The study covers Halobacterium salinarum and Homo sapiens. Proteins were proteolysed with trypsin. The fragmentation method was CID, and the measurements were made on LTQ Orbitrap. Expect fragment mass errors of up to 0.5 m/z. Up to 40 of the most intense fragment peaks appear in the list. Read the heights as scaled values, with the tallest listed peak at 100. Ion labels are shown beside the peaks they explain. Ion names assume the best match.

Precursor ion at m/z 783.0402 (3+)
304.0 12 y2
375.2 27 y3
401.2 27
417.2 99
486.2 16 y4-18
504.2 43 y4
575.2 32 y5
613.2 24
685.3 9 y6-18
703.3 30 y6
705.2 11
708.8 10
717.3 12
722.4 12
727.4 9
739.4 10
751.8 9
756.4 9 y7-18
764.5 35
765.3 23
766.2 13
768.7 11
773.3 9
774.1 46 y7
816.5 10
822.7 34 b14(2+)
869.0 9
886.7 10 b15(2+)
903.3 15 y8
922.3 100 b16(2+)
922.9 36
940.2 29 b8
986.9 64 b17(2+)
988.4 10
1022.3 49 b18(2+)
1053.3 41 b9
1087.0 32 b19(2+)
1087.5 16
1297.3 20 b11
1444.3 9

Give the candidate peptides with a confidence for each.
{"IIEQQEQAIEDFEAQAEAER": 0.99}